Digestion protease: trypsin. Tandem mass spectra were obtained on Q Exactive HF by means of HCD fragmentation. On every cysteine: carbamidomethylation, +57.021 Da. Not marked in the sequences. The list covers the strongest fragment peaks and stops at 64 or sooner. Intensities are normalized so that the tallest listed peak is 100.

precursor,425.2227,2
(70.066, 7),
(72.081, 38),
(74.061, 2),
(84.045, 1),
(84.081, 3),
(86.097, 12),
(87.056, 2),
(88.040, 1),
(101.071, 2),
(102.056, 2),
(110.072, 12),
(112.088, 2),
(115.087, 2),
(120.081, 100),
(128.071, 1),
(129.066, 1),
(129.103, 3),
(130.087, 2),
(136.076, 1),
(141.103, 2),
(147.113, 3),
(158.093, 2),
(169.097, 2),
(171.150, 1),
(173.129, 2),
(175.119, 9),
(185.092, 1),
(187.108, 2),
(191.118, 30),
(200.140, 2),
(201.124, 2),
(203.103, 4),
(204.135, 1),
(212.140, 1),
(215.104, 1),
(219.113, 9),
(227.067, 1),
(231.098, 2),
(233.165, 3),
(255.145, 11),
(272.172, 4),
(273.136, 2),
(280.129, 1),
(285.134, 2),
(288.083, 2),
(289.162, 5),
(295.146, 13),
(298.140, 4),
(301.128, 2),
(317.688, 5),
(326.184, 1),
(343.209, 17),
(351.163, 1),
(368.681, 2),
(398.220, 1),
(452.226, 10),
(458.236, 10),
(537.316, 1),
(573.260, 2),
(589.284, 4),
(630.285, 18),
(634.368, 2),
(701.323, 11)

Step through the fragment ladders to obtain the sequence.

The neutral mass is 848.431 Da for the 2+ precursor at m/z 425.2227.

y ions: C-terminus first, starting mass water plus a proton (19.018):
y1 175.119: +156.101 = R
y? 289.162: +114.043 = tentatively N, or G + G
y? 452.226: +163.064 = Y
y? 589.284: +137.058 = H
Delta (MH+ - last y): 260.15 = a gap, perhaps F + L/I

What the steps support is [260.15]HY[114.043]R; they leave the rest open.

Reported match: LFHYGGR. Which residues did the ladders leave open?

260.15 = LF (calculated 260.152)
114.043 = GG (calculated 114.043)
The whole peptide comes to 848.429 Da, against 848.431 measured.

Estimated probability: 0.95
Peak identities:
86.10,imm(L/I)
110.07,imm(H)
112.09,imm(R-NH3)
120.08,imm(F)
136.08,imm(Y)
158.09,y1-NH3
175.12,y1
233.17,a2
273.14,internal HY-CO
285.13,internal FH
289.16,y3
295.15,y5++
301.13,internal HY
368.68,y6++
398.22,b3
452.23,y4
589.28,y5